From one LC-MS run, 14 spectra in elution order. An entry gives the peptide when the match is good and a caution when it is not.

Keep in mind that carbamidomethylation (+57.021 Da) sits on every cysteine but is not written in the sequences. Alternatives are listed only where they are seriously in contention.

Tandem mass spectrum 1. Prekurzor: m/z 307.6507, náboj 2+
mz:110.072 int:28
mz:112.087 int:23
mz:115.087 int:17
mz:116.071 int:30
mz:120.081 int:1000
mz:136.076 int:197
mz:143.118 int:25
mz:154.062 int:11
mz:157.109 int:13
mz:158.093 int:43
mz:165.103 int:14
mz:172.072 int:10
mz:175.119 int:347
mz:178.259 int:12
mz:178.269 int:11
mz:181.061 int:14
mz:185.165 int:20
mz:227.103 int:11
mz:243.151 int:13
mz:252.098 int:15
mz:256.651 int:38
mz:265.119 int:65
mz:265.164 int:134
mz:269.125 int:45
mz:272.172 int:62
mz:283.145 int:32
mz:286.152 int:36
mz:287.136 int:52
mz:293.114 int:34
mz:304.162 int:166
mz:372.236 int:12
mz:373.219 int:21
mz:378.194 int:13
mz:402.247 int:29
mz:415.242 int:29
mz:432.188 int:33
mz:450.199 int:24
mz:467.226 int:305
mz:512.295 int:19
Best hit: none found
Measured neutral mass: 613.287 Da

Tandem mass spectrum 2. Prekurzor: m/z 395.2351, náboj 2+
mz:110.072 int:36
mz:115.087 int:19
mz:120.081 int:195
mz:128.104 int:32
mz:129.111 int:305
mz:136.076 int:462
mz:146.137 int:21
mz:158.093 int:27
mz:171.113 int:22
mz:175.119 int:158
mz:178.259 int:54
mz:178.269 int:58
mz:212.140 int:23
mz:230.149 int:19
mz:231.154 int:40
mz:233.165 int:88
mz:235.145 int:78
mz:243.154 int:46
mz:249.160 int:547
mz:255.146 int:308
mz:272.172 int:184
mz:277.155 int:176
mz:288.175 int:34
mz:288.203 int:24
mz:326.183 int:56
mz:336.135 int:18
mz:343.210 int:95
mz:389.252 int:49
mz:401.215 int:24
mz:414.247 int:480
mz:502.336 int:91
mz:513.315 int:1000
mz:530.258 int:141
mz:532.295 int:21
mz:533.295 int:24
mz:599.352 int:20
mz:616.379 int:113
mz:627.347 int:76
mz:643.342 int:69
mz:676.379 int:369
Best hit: LYPGALR
Conf.: outside chance
Measured neutral mass: 788.456 Da
Peak labels:
mz:110.072 int:36 <?>
mz:115.087 int:19 <?>
mz:120.081 int:195 <?>
mz:128.104 int:32 <?>
mz:129.111 int:305 <?>
mz:136.076 int:462 <Y immonium>
mz:146.137 int:21 <?>
mz:158.093 int:27 <y(1)-NH3>
mz:171.113 int:22 <?>
mz:175.119 int:158 <y(1)>
mz:178.259 int:54 <?>
mz:178.269 int:58 <?>
mz:212.140 int:23 <?>
mz:230.149 int:19 <?>
mz:231.154 int:40 <?>
mz:233.165 int:88 <?>
mz:235.145 int:78 <?>
mz:243.154 int:46 <?>
mz:249.160 int:547 <a(2)>
mz:255.146 int:308 <?>
mz:272.172 int:184 <?>
mz:277.155 int:176 <b(2)>
mz:288.175 int:34 <?>
mz:288.203 int:24 <y(2)>
mz:326.183 int:56 <?>
mz:336.135 int:18 <?>
mz:343.210 int:95 <?>
mz:389.252 int:49 <?>
mz:401.215 int:24 <?>
mz:414.247 int:480 <?>
mz:502.336 int:91 <?>
mz:513.315 int:1000 <y(5)>
mz:530.258 int:141 <?>
mz:532.295 int:21 <?>
mz:533.295 int:24 <?>
mz:599.352 int:20 <?>
mz:616.379 int:113 <?>
mz:627.347 int:76 <?>
mz:643.342 int:69 <?>
mz:676.379 int:369 <y(6)>

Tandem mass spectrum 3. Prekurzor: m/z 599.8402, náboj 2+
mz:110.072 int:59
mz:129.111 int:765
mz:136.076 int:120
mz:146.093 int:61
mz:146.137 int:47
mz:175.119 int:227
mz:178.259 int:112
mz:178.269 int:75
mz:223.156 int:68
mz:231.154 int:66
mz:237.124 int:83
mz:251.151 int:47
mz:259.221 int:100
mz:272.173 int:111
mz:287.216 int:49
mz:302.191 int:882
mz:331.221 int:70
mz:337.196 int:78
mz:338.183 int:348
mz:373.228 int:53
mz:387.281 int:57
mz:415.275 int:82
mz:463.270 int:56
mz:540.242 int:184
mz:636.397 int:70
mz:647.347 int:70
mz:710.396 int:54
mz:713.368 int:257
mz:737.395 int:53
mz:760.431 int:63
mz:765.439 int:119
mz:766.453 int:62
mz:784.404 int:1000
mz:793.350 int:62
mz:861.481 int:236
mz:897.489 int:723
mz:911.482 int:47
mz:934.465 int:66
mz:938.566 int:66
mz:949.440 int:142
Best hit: unidentified
Measured neutral mass: 1197.666 Da

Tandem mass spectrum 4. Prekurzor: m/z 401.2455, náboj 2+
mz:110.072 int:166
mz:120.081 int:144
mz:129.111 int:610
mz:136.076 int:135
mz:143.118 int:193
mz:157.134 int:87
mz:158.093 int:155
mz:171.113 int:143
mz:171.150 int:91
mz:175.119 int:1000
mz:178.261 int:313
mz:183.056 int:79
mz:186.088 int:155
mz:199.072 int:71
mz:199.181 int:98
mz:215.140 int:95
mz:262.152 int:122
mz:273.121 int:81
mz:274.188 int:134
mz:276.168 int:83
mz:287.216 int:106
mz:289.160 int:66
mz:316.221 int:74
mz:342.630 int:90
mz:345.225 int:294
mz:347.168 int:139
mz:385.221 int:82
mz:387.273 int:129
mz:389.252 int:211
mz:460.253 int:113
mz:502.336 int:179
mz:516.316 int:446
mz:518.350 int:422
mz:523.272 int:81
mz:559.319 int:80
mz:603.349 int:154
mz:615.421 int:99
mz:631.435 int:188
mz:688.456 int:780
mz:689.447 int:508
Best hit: VVDLTVR
Conf.: uncertain
Competing matches: AVELTIR [outside chance]
Measured neutral mass: 800.476 Da
Peak labels, assuming the first:
mz:110.072 int:166 <?>
mz:120.081 int:144 <?>
mz:129.111 int:610 <?>
mz:136.076 int:135 <?>
mz:143.118 int:193 <?>
mz:157.134 int:87 <?>
mz:158.093 int:155 <y(1)-NH3>
mz:171.113 int:143 <?>
mz:171.150 int:91 <a(2)>
mz:175.119 int:1000 <y(1)>
mz:178.261 int:313 <?>
mz:183.056 int:79 <?>
mz:186.088 int:155 <?>
mz:199.072 int:71 <?>
mz:199.181 int:98 <?>
mz:215.140 int:95 <?>
mz:262.152 int:122 <?>
mz:273.121 int:81 <?>
mz:274.188 int:134 <y(2)>
mz:276.168 int:83 <?>
mz:287.216 int:106 <?>
mz:289.160 int:66 <?>
mz:316.221 int:74 <?>
mz:342.630 int:90 <?>
mz:345.225 int:294 <?>
mz:347.168 int:139 <?>
mz:385.221 int:82 <?>
mz:387.273 int:129 <?>
mz:389.252 int:211 <?>
mz:460.253 int:113 <?>
mz:502.336 int:179 <?>
mz:516.316 int:446 <?>
mz:518.350 int:422 <?>
mz:523.272 int:81 <?>
mz:559.319 int:80 <?>
mz:603.349 int:154 <y(5)>
mz:615.421 int:99 <?>
mz:631.435 int:188 <?>
mz:688.456 int:780 <?>
mz:689.447 int:508 <?>

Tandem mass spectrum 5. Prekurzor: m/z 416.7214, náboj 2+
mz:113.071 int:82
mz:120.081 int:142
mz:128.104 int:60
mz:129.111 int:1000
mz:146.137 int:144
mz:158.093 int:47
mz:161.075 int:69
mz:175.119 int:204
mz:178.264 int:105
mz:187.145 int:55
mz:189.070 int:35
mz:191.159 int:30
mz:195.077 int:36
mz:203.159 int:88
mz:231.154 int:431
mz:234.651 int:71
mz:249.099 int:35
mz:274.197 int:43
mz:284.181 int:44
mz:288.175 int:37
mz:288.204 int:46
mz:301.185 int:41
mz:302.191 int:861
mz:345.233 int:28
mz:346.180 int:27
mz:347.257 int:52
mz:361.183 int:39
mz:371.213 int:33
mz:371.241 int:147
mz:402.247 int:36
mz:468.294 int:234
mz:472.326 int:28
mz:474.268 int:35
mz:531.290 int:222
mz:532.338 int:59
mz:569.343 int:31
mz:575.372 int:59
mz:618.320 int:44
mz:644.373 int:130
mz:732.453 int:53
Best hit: GMLGLADR
Conf.: probable
Bonds covered: 5 of 7; Measured neutral mass: 831.428 Da
Peak labels:
mz:113.071 int:82 <?>
mz:120.081 int:142 <?>
mz:128.104 int:60 <?>
mz:129.111 int:1000 <?>
mz:146.137 int:144 <?>
mz:158.093 int:47 <y(1)-NH3>
mz:161.075 int:69 <a(2)>
mz:175.119 int:204 <y(1)>
mz:178.264 int:105 <?>
mz:187.145 int:55 <?>
mz:189.070 int:35 <b(2)>
mz:191.159 int:30 <?>
mz:195.077 int:36 <?>
mz:203.159 int:88 <?>
mz:231.154 int:431 <?>
mz:234.651 int:71 <?>
mz:249.099 int:35 <?>
mz:274.197 int:43 <?>
mz:284.181 int:44 <?>
mz:288.175 int:37 <?>
mz:288.204 int:46 <?>
mz:301.185 int:41 <?>
mz:302.191 int:861 <?>
mz:345.233 int:28 <?>
mz:346.180 int:27 <?>
mz:347.257 int:52 <?>
mz:361.183 int:39 <y(3)>
mz:371.213 int:33 <?>
mz:371.241 int:147 <?>
mz:402.247 int:36 <?>
mz:468.294 int:234 <?>
mz:472.326 int:28 <?>
mz:474.268 int:35 <y(4)>
mz:531.290 int:222 <y(5)>
mz:532.338 int:59 <?>
mz:569.343 int:31 <?>
mz:575.372 int:59 <?>
mz:618.320 int:44 <?>
mz:644.373 int:130 <y(6)>
mz:732.453 int:53 <?>

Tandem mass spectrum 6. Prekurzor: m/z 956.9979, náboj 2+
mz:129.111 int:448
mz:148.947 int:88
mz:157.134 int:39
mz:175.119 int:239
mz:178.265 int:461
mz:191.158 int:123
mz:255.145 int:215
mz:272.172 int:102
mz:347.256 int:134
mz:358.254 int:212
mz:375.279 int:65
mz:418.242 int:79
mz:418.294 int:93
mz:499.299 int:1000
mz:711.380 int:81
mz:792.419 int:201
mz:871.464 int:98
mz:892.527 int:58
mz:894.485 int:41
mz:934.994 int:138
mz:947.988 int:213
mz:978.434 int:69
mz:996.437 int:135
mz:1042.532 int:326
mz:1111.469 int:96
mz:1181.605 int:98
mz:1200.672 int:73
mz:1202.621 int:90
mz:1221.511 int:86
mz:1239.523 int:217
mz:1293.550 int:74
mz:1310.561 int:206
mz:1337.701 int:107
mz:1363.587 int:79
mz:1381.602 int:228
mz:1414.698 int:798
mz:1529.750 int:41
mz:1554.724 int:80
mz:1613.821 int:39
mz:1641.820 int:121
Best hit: VTETGAGVRPAYPDNLPR
Conf.: probable
Bonds covered: 6 of 17; Measured neutral mass: 1911.981 Da
Peak labels:
mz:129.111 int:448 <?>
mz:148.947 int:88 <?>
mz:157.134 int:39 <?>
mz:175.119 int:239 <y(1)>
mz:178.265 int:461 <?>
mz:191.158 int:123 <?>
mz:255.145 int:215 <y(2)-NH3>
mz:272.172 int:102 <y(2)>
mz:347.256 int:134 <?>
mz:358.254 int:212 <?>
mz:375.279 int:65 <?>
mz:418.242 int:79 <?>
mz:418.294 int:93 <?>
mz:499.299 int:1000 <y(4)>
mz:711.380 int:81 <y(6)>
mz:792.419 int:201 <y(15) 2+>
mz:871.464 int:98 <b(9)>
mz:892.527 int:58 <?>
mz:894.485 int:41 <?>
mz:934.994 int:138 <?>
mz:947.988 int:213 <parent-H2O 2+>
mz:978.434 int:69 <?>
mz:996.437 int:135 <?>
mz:1042.532 int:326 <y(9)>
mz:1111.469 int:96 <?>
mz:1181.605 int:98 <y(10)-NH3>
mz:1200.672 int:73 <?>
mz:1202.621 int:90 <b(12)>
mz:1221.511 int:86 <?>
mz:1239.523 int:217 <?>
mz:1293.550 int:74 <?>
mz:1310.561 int:206 <?>
mz:1337.701 int:107 <y(12)-NH3>
mz:1363.587 int:79 <?>
mz:1381.602 int:228 <?>
mz:1414.698 int:798 <b(14)>
mz:1529.750 int:41 <?>
mz:1554.724 int:80 <?>
mz:1613.821 int:39 <a(16)>
mz:1641.820 int:121 <b(16)>

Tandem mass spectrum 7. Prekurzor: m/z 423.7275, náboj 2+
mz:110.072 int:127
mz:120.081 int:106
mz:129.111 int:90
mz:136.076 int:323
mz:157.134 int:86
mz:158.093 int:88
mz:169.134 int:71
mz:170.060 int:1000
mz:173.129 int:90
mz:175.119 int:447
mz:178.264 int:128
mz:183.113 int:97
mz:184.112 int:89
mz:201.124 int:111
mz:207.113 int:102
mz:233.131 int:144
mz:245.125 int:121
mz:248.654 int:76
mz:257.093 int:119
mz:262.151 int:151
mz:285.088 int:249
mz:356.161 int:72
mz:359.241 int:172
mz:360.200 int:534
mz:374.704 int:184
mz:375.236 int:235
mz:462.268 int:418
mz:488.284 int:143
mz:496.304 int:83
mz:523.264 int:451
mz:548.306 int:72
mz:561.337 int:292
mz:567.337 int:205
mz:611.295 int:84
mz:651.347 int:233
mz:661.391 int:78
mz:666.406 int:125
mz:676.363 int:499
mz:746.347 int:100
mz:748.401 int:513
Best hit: [-17.0265]-QVLYGQR
Conf.: uncertain
Measured neutral mass: 845.440 Da
Peak labels:
mz:110.072 int:127 <?>
mz:120.081 int:106 <?>
mz:129.111 int:90 <?>
mz:136.076 int:323 <Y immonium>
mz:157.134 int:86 <?>
mz:158.093 int:88 <y(1)-NH3>
mz:169.134 int:71 <?>
mz:170.060 int:1000 <?>
mz:173.129 int:90 <?>
mz:175.119 int:447 <y(1)>
mz:178.264 int:128 <?>
mz:183.113 int:97 <a(2)>
mz:184.112 int:89 <?>
mz:201.124 int:111 <?>
mz:207.113 int:102 <?>
mz:233.131 int:144 <?>
mz:245.125 int:121 <?>
mz:248.654 int:76 <?>
mz:257.093 int:119 <?>
mz:262.151 int:151 <?>
mz:285.088 int:249 <?>
mz:356.161 int:72 <?>
mz:359.241 int:172 <?>
mz:360.200 int:534 <y(3)>
mz:374.704 int:184 <?>
mz:375.236 int:235 <?>
mz:462.268 int:418 <?>
mz:488.284 int:143 <?>
mz:496.304 int:83 <?>
mz:523.264 int:451 <y(4)>
mz:548.306 int:72 <?>
mz:561.337 int:292 <?>
mz:567.337 int:205 <?>
mz:611.295 int:84 <?>
mz:651.347 int:233 <?>
mz:661.391 int:78 <?>
mz:666.406 int:125 <?>
mz:676.363 int:499 <?>
mz:746.347 int:100 <?>
mz:748.401 int:513 <?>

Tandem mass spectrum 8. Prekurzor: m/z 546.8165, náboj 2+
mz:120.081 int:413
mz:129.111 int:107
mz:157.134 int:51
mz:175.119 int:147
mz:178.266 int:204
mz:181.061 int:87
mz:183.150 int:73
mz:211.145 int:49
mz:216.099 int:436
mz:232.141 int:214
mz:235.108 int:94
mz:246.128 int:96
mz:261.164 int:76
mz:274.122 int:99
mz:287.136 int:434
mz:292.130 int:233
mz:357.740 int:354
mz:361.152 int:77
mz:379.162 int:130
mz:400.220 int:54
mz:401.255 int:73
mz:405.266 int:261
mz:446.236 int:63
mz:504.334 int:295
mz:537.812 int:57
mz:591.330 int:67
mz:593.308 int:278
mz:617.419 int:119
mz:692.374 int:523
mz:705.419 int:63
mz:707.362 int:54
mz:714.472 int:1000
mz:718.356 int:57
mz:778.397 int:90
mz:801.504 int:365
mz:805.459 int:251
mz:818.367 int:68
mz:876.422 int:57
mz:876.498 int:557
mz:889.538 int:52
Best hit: none found
Measured neutral mass: 1091.618 Da

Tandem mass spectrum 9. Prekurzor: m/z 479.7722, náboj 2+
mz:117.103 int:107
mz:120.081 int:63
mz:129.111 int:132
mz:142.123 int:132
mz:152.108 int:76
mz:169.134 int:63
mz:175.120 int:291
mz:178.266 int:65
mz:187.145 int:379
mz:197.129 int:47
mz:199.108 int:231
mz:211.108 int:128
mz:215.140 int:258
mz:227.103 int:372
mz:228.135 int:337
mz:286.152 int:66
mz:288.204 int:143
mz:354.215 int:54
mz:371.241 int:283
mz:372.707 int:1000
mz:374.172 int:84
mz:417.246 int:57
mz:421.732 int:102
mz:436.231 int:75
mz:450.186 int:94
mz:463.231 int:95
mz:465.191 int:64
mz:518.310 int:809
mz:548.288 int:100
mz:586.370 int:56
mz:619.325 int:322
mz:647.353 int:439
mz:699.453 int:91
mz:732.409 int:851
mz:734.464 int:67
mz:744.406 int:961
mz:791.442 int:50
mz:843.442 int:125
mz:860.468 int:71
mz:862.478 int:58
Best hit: LTPEFPVR
Conf.: probable
Bonds covered: 5 of 7; Measured neutral mass: 957.530 Da
Peak labels:
mz:117.103 int:107 <?>
mz:120.081 int:63 <F immonium>
mz:129.111 int:132 <?>
mz:142.123 int:132 <?>
mz:152.108 int:76 <?>
mz:169.134 int:63 <?>
mz:175.120 int:291 <y(1)>
mz:178.266 int:65 <?>
mz:187.145 int:379 <a(2)>
mz:197.129 int:47 <b(2)-H2O>
mz:199.108 int:231 <internal TP>
mz:211.108 int:128 <?>
mz:215.140 int:258 <b(2)>
mz:227.103 int:372 <internal PE>
mz:228.135 int:337 <?>
mz:286.152 int:66 <?>
mz:288.204 int:143 <?>
mz:354.215 int:54 <y(3)-NH3>
mz:371.241 int:283 <y(3)>
mz:372.707 int:1000 <y(6) 2+>
mz:374.172 int:84 <internal PEF>
mz:417.246 int:57 <?>
mz:421.732 int:102 <?>
mz:436.231 int:75 <?>
mz:450.186 int:94 <?>
mz:463.231 int:95 <?>
mz:465.191 int:64 <?>
mz:518.310 int:809 <y(4)>
mz:548.288 int:100 <?>
mz:586.370 int:56 <?>
mz:619.325 int:322 <?>
mz:647.353 int:439 <y(5)>
mz:699.453 int:91 <?>
mz:732.409 int:851 <?>
mz:734.464 int:67 <?>
mz:744.406 int:961 <y(6)>
mz:791.442 int:50 <?>
mz:843.442 int:125 <?>
mz:860.468 int:71 <?>
mz:862.478 int:58 <?>

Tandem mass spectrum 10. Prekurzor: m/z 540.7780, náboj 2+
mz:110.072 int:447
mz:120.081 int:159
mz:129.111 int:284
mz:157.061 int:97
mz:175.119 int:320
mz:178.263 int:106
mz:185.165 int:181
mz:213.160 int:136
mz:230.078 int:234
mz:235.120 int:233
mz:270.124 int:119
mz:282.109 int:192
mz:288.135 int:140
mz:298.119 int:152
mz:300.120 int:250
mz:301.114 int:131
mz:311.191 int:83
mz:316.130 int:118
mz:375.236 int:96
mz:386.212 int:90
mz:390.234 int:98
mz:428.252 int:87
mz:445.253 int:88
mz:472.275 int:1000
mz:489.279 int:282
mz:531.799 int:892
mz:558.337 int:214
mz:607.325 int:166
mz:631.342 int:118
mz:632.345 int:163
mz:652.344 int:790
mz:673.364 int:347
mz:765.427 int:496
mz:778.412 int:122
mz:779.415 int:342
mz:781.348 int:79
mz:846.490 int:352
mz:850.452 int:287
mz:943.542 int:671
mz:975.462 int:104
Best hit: EWIYNSLR
Conf.: probable
Bonds covered: 5 of 7; Measured neutral mass: 1079.541 Da
Peak labels:
mz:110.072 int:447 <?>
mz:120.081 int:159 <?>
mz:129.111 int:284 <?>
mz:157.061 int:97 <?>
mz:175.119 int:320 <y(1)>
mz:178.263 int:106 <?>
mz:185.165 int:181 <?>
mz:213.160 int:136 <?>
mz:230.078 int:234 <?>
mz:235.120 int:233 <?>
mz:270.124 int:119 <?>
mz:282.109 int:192 <?>
mz:288.135 int:140 <a(2)>
mz:298.119 int:152 <b(2)-H2O>
mz:300.120 int:250 <?>
mz:301.114 int:131 <?>
mz:311.191 int:83 <?>
mz:316.130 int:118 <b(2)>
mz:375.236 int:96 <y(3)>
mz:386.212 int:90 <?>
mz:390.234 int:98 <?>
mz:428.252 int:87 <?>
mz:445.253 int:88 <?>
mz:472.275 int:1000 <?>
mz:489.279 int:282 <y(4)>
mz:531.799 int:892 <?>
mz:558.337 int:214 <?>
mz:607.325 int:166 <?>
mz:631.342 int:118 <?>
mz:632.345 int:163 <?>
mz:652.344 int:790 <y(5)>
mz:673.364 int:347 <?>
mz:765.427 int:496 <y(6)>
mz:778.412 int:122 <?>
mz:779.415 int:342 <?>
mz:781.348 int:79 <?>
mz:846.490 int:352 <?>
mz:850.452 int:287 <?>
mz:943.542 int:671 <?>
mz:975.462 int:104 <?>

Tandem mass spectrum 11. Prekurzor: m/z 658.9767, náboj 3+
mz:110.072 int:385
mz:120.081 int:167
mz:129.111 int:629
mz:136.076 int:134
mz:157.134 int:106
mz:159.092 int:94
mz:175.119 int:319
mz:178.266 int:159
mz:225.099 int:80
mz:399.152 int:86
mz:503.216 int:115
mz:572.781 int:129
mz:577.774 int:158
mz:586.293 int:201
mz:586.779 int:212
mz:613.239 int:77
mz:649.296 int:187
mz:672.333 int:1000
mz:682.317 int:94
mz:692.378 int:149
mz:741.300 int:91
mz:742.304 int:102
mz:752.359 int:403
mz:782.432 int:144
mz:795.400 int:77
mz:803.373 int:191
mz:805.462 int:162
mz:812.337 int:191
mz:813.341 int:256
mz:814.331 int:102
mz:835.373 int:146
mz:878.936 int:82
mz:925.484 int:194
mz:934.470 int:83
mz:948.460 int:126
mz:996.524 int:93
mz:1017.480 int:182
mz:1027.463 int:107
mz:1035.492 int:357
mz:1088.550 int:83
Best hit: RTEFDWLSHMPGEVDR
Conf.: probable
Bonds covered: 7 of 15; Measured neutral mass: 1973.908 Da
Peak labels:
mz:110.072 int:385 <H immonium>
mz:120.081 int:167 <F immonium>
mz:129.111 int:629 <?>
mz:136.076 int:134 <?>
mz:157.134 int:106 <?>
mz:159.092 int:94 <W immonium>
mz:175.119 int:319 <y(1)>
mz:178.266 int:159 <?>
mz:225.099 int:80 <internal SH>
mz:399.152 int:86 <?>
mz:503.216 int:115 <?>
mz:572.781 int:129 <?>
mz:577.774 int:158 <b(9)-H2O 2+>
mz:586.293 int:201 <?>
mz:586.779 int:212 <b(9) 2+>
mz:613.239 int:77 <?>
mz:649.296 int:187 <b(5)>
mz:672.333 int:1000 <y(6)>
mz:682.317 int:94 <?>
mz:692.378 int:149 <?>
mz:741.300 int:91 <?>
mz:742.304 int:102 <?>
mz:752.359 int:403 <?>
mz:782.432 int:144 <?>
mz:795.400 int:77 <?>
mz:803.373 int:191 <y(7)>
mz:805.462 int:162 <?>
mz:812.337 int:191 <?>
mz:813.341 int:256 <?>
mz:814.331 int:102 <?>
mz:835.373 int:146 <b(6)>
mz:878.936 int:82 <?>
mz:925.484 int:194 <?>
mz:934.470 int:83 <?>
mz:948.460 int:126 <b(7)>
mz:996.524 int:93 <?>
mz:1017.480 int:182 <b(8)-H2O>
mz:1027.463 int:107 <y(9)>
mz:1035.492 int:357 <b(8)>
mz:1088.550 int:83 <?>

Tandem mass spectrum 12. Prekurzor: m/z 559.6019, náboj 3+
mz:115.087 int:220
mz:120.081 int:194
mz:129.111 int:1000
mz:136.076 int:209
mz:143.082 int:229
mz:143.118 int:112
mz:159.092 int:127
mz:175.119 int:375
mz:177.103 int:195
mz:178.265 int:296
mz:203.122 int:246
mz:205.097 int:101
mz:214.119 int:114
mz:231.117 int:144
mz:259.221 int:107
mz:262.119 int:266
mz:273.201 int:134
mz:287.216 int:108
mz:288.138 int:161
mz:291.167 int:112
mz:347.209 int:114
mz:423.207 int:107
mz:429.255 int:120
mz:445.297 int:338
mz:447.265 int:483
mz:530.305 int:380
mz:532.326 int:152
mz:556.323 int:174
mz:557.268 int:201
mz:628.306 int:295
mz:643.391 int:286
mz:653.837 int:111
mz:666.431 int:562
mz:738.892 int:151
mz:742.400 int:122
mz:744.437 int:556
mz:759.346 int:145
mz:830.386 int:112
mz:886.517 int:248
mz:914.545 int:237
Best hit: unidentified
Measured neutral mass: 1675.784 Da

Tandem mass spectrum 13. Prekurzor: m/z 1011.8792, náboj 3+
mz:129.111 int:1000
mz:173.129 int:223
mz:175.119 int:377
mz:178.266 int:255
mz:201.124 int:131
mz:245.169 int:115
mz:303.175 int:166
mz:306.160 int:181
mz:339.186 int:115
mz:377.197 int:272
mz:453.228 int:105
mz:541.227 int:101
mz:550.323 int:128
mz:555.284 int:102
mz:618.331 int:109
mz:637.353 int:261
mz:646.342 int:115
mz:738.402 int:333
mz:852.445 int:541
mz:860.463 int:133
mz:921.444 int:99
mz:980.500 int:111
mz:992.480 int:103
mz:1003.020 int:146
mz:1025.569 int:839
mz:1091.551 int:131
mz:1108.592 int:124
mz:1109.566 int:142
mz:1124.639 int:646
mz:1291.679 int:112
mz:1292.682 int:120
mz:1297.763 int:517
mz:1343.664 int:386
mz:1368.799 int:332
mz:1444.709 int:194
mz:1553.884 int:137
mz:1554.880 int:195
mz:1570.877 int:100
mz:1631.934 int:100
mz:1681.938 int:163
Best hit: none found
Measured neutral mass: 3032.616 Da

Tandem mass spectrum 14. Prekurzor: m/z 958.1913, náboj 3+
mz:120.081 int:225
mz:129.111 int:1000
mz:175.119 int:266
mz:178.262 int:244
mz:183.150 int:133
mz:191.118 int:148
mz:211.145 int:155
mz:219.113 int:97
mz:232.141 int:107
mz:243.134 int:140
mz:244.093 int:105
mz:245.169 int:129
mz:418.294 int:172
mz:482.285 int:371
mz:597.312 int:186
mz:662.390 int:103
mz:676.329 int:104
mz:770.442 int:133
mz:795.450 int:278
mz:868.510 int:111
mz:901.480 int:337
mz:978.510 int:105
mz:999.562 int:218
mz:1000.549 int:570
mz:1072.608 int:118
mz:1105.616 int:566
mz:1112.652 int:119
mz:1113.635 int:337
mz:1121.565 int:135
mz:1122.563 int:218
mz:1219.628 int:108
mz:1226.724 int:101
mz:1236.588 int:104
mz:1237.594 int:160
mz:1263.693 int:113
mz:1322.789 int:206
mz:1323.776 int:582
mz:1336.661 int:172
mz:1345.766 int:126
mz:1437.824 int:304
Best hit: not identified
Measured neutral mass: 2871.552 Da

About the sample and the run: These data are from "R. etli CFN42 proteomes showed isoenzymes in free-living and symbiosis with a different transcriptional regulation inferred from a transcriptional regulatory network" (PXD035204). Sample origin: Rhizobium etli CFN 42. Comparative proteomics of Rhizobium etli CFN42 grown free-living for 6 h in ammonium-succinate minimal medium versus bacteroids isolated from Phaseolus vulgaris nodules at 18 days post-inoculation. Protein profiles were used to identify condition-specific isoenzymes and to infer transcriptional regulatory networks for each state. The digestion used trypsin. Acquired on LTQ with HCD.